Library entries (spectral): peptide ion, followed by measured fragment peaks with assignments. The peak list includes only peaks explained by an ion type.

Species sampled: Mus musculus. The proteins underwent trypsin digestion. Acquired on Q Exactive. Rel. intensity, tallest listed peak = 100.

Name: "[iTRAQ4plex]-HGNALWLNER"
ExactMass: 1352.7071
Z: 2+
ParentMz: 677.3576
mz: [110.071, 145.108, 158.092, 159.091, 175.119, 524.271, 531.289, 637.354, 717.367, 830.456, 1072.553]
I: [54, 61, 17, 15, 100, 13, 14, 18, 26, 14, 76]
label: ["H immonium", "cleaved tag", "y1-NH3", "W immonium", "y1", "b4", "y4", "b5", "y5", "y6", "y9"]
Posterior probability: 99%